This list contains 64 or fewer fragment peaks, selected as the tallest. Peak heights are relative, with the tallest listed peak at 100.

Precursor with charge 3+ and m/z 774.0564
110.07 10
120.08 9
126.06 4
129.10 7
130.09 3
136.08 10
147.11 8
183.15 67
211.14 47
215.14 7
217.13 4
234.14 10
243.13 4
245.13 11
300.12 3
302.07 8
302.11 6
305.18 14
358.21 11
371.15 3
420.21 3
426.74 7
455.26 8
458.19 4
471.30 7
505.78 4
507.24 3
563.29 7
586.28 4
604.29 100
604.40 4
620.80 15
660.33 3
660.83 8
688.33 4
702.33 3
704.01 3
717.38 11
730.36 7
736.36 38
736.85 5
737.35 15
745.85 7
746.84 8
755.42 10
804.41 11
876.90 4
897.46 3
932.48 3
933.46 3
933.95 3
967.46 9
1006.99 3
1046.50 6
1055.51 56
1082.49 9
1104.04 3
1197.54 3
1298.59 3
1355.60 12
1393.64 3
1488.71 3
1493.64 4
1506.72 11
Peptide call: LPPFILFHGTDDYSIPSDASK
Match probability: 0.99
Close rivals: none
PTMs: none
Molecular formula: C108H158N24O33
Calculated monoisotopic mass: 2319.1423 Da
Precursor mass error: +2.2 ppm
Share of listed intensity explained: 78%
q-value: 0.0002
Marked peaks: 110.07 (imm(H)) | 120.08 (imm(F)) | 129.10 (y1-18) | 130.09 (y1-17) | 136.08 (imm(Y)) | 147.11 (y1) | 183.15 (a2) | 211.14 (b2) | 217.13 (internal PF-28) | 234.14 (y2) | 245.13 (internal PF) | 300.12 (internal PSD) | 305.18 (y3) | 358.21 (internal PFI) | 420.21 (y4) | 455.26 (b4) | 458.19 (internal PSDAS) | 471.30 (internal PFIL) | 507.24 (y5) | 586.28 (y6-18) | 604.29 (y6) | 704.01 (y19^3) | 717.38 (y7) | 736.36 (y20^3) | 746.84 (y14^2) | 755.42 (internal PFILFH) | 804.41 (y8) | 876.90 (y16^2) | 933.46 (y17^2) | 967.46 (y9) | 1006.99 (y18^2) | 1046.50 (y19-18^2) | 1055.51 (y19^2) | 1082.49 (y10) | 1104.04 (y20^2) | 1197.54 (y11) | 1298.59 (y12) | 1355.60 (y13)

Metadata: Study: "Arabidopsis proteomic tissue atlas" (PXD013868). The sample under study is from Arabidopsis thaliana. Experimental condition: strain: Columbia-0; genotype: wild type. Protease used: trypsin. The spectra come from Q Exactive HF, and fragmentation was by HCD.